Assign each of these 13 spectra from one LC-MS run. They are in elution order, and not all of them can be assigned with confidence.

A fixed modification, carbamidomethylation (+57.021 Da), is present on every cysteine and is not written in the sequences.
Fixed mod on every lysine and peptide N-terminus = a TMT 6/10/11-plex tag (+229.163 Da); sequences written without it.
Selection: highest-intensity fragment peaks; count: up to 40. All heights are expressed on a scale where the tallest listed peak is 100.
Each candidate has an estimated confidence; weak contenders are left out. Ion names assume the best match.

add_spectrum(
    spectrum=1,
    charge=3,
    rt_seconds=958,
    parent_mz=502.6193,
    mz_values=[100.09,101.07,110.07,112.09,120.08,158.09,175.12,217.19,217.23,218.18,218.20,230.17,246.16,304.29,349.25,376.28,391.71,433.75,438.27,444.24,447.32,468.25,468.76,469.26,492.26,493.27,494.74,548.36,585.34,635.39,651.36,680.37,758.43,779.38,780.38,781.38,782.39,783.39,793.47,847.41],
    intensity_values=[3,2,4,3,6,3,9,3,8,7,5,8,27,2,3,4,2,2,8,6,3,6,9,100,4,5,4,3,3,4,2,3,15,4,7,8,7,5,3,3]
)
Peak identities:
101.07	immonium Q
110.07	immonium H
120.08	immonium F
230.17	cleaved tag
376.28	y1
391.71	b5-H2O^2
438.27	b2
447.32	y2
548.36	y3
585.34	b3
635.39	y4
783.39	b5-NH3
793.47	y6
Top hit: AHFQSASTAK
Posterior probability: 90%
Mass error: -2.9 ppm | Cleavages seen: 7 of 9

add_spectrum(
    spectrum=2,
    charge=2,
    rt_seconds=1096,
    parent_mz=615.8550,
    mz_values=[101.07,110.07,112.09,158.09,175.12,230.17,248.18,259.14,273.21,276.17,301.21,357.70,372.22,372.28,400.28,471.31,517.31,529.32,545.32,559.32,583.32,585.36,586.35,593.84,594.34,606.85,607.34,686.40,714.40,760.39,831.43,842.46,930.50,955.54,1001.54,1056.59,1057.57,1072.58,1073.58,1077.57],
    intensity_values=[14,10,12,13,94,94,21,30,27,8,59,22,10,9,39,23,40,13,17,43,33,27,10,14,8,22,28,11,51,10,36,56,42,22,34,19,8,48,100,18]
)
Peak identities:
101.07	immonium Q
112.09	immonium R-NH3
158.09	y1-NH3
175.12	y1
230.17	cleaved tag
259.14	y2-NH3
273.21	a1
276.17	y2
301.21	b1
372.22	y3-NH3
372.28	a2
400.28	b2
471.31	b3
517.31	y4
585.36	b4
606.85	precursor-H2O^2
607.34	precursor-NH3^2
686.40	a5
714.40	b5
760.39	y6
831.43	y7
842.46	b6
930.50	y8
955.54	b7
1056.59	b8
Top hit: AVANEQLTR
Posterior probability: 99%
Mass error: +1.9 ppm | Cleavages seen: 8 of 8

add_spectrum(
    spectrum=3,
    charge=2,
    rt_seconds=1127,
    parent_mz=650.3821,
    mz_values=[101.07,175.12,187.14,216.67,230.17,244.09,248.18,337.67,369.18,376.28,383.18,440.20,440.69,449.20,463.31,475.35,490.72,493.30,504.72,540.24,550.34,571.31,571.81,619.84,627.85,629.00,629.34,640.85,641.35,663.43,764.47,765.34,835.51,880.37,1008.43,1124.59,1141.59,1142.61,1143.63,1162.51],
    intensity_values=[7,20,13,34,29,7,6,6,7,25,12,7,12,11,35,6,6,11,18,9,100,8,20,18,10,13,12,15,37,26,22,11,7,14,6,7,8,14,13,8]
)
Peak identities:
101.07	immonium Q
230.17	cleaved tag
376.28	y1
475.35	y2
Top hit: GQSHWVK
Posterior probability: 90%
Mass error: -0.3 ppm | Cleavages seen: 2 of 6

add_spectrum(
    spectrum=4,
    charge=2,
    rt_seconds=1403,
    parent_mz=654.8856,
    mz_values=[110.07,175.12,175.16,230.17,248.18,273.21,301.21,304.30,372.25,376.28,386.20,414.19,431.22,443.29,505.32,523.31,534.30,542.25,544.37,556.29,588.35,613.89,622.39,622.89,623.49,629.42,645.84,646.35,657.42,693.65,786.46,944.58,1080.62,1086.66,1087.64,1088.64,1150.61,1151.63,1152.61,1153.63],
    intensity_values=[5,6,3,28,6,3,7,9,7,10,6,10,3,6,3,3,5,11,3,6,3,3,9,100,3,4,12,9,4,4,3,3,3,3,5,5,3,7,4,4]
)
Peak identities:
230.17	cleaved tag
273.21	a1
301.21	b1
372.25	b2
376.28	y1
443.29	b3
523.31	y2
622.89	precursor-CH4SO^2
657.42	b5
786.46	b6
Top hit: AAATIEM[Oxidation]K
Posterior probability: 90%
Mass error: +3.2 ppm | Cleavages seen: 6 of 7

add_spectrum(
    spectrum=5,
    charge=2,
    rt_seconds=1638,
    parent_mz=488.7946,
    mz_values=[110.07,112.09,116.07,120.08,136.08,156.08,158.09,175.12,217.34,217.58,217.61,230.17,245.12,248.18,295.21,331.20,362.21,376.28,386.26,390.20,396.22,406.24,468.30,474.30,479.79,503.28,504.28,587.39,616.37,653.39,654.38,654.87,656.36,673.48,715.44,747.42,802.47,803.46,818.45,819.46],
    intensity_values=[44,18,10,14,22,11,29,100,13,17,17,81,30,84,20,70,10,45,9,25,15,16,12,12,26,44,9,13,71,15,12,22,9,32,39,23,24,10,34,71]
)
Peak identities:
112.09	immonium R-NH3
158.09	y1-NH3
175.12	y1
230.17	cleaved tag
245.12	y2-NH3
474.30	b2
479.79	precursor-H2O^2
616.37	b4
715.44	b5
802.47	b6
Top hit: MLAAVSR
Posterior probability: 75%
Not ruled out: MLLSAGR (confidence 15%)
More than one peptide fits the precursor and some of the fragments.

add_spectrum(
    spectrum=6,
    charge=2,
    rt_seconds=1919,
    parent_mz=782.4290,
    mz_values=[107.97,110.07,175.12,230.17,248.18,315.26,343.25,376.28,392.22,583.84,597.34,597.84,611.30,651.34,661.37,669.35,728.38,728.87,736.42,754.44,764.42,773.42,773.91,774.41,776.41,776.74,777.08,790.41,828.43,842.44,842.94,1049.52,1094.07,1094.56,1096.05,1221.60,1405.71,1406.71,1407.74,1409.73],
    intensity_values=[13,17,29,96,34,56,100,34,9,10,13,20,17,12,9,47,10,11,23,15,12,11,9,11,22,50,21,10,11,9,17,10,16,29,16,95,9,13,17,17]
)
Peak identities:
230.17	cleaved tag
315.26	a1
343.25	b1
376.28	y1
611.30	y9^2
736.42	y4
773.42	precursor-H2O^2
773.91	precursor-NH3^2
774.41	precursor-NH3^2 iso1
828.43	b6
1221.60	y9
Top hit: IPSGEDCSLK
Posterior probability: 90%
Mass error: +3.5 ppm | Cleavages seen: 3 of 9

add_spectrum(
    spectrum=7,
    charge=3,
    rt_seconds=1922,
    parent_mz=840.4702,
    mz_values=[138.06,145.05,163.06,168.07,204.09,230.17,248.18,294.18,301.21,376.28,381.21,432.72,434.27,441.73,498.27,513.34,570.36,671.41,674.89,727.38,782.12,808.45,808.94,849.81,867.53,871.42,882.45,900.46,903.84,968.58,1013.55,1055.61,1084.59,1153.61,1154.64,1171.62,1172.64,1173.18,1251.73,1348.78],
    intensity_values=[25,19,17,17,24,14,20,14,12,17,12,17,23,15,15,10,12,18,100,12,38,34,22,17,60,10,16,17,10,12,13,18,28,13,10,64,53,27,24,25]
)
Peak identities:
230.17	cleaved tag
294.18	int PPV
301.21	b1
376.28	y1
381.21	int SPPV
434.27	y6^2
513.34	y2
570.36	y3
671.41	y4
674.89	y11^2
867.53	y6
882.45	b8-H2O
900.46	b8
968.58	y7
1013.55	b9
1055.61	y8
1084.59	b10
1153.61	b11-H2O
1171.62	b11
1251.73	y10
1348.78	y11
Top hit: APPGSSSSIASPPVSTPVTGHK
Posterior probability: 99%
Mass error: +3.6 ppm | Cleavages seen: 13 of 21

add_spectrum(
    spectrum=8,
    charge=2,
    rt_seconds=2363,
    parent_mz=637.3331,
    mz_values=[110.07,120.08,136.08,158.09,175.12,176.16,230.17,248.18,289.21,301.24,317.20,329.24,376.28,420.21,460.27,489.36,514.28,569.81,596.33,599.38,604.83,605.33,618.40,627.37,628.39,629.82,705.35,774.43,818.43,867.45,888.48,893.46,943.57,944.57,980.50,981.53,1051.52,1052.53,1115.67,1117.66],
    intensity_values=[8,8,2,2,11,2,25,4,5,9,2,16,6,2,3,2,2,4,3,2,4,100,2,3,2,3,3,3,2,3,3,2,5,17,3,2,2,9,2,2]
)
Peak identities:
120.08	immonium F
158.09	y1-NH3
175.12	y1
230.17	cleaved tag
289.21	a1
317.20	b1
514.28	b3-CH4SO
605.33	precursor-CH4SO^2
627.37	b4-CH4SO
774.43	b5-CH4SO
888.48	b7-CH4SO
893.46	y8-CH4SO
Top hit: SM[Oxidation]NIFGGFR
Posterior probability: 90%
Mass error: +2.2 ppm | Cleavages seen: 2 of 8

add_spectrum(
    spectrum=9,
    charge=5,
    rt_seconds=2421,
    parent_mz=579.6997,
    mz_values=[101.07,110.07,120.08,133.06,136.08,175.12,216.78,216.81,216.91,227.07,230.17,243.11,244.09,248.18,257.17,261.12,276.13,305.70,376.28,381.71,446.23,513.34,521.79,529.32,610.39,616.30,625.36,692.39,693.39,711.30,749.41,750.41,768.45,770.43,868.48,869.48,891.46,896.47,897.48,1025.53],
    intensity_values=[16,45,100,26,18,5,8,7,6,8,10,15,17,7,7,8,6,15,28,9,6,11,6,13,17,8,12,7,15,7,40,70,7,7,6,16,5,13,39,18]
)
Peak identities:
101.07	immonium Q
110.07	immonium H
120.08	immonium F
230.17	cleaved tag
244.09	int QD
257.17	y2^2
305.70	y3^2
376.28	y1
381.71	b4^2
446.23	b5^2
513.34	y2
521.79	y7^2
610.39	y3
616.30	b8^2
625.36	b3
891.46	b5
1025.53	y7-NH3
Top hit: FFTHEPQDIHHFSPMGFPHK
Posterior probability: 90%
Mass error: +3.2 ppm | Cleavages seen: 8 of 19

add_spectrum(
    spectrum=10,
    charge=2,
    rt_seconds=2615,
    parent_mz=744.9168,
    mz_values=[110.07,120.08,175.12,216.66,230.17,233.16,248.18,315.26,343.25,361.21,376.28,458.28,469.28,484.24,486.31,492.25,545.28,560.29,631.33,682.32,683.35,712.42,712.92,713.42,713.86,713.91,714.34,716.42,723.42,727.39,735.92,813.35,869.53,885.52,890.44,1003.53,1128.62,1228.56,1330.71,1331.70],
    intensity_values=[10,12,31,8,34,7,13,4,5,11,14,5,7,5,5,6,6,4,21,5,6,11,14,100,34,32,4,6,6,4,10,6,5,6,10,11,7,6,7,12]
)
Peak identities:
175.12	y1
230.17	cleaved tag
361.21	b1
469.28	y4-NH3
486.31	y4
492.25	b2
735.92	precursor-H2O^2
869.53	y9
890.44	b7
1003.53	b8
1128.62	y11
Top hit: MMQGGVGIPTIR
Posterior probability: 99%
Mass error: +2.4 ppm | Cleavages seen: 6 of 11

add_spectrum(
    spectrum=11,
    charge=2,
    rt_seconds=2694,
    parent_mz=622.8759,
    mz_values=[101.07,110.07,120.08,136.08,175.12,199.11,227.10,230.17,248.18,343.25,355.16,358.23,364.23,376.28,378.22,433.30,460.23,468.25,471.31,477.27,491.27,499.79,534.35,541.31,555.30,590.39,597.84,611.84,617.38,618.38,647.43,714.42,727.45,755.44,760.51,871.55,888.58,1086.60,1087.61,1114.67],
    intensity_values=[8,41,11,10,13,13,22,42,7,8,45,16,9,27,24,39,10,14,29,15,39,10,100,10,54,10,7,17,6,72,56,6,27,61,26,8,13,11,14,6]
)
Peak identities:
175.12	y1
230.17	cleaved tag
343.25	b1
714.42	b4
Top hit: LIEELAATR
Posterior probability: 75%
Probable co-eluting peptide: QLFHPEQLITGK (3+), giving y1 376.28, y2 433.30, b2 471.31, y3 534.35, b3 618.38, y4 647.43, b4 755.44, y5 760.51, y6 888.58, y8 1114.67

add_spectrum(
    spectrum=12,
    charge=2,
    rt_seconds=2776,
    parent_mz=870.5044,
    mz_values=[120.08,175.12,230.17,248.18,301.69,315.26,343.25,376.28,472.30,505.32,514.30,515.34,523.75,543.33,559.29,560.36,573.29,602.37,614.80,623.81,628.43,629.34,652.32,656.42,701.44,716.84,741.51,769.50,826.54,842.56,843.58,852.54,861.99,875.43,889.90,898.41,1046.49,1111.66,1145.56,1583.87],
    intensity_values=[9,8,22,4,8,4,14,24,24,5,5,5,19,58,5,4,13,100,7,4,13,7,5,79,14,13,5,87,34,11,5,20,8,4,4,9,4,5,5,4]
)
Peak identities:
175.12	y1
230.17	cleaved tag
629.34	b4
852.54	y7-NH3
861.99	precursor-NH3^2
1111.66	y9
Top hit: GLNDNQVQQLLLR
Posterior probability: 55%
Probable co-eluting peptide: FHM[Oxidation]VDGNVTGEFTDLVPEK (3+), giving y1 376.28, y2 505.32, b2 514.30, y3 602.37, y4 701.44, b5 875.43, b7 1046.49, b8 1145.56

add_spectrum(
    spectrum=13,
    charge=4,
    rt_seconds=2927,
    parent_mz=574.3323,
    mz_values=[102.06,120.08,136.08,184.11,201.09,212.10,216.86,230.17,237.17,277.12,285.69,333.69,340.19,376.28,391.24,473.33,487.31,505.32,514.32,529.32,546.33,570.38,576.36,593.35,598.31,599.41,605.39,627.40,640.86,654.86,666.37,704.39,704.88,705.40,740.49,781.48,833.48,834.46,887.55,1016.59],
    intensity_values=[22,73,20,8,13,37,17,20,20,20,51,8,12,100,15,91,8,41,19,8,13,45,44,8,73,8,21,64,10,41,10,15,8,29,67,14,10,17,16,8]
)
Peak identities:
102.06	immonium E
230.17	cleaved tag
237.17	y2^2
333.69	b4^2
376.28	y1
473.33	y2
529.32	b3
598.31	b9^2
654.86	b10^2
704.39	b11^2
Top hit: GLEHVTVDDLVAEITPK
Posterior probability: 90%
Mass error: +2.9 ppm | Cleavages seen: 7 of 16
Probable co-eluting peptide: NIGILFEEAEK (3+), giving y2 505.32, b3 514.32, y3 576.36, b4 627.40, y4 705.40, b5 740.49, b6 887.55, b7 1016.59

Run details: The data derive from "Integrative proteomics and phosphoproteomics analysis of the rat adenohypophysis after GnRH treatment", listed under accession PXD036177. This sample is of Rattus norvegicus origin. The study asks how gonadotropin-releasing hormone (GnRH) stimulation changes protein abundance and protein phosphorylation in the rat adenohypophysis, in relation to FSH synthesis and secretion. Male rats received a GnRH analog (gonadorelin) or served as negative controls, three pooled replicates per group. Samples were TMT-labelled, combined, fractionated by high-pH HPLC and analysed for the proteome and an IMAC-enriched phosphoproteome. Experimental condition: material: adenohypophysis; multiplexed conditions: negative control and GnRH (gonadorelin) treated. Protease: trypsin. Spectra were acquired by HCD fragmentation; the instrument was Q Exactive HF.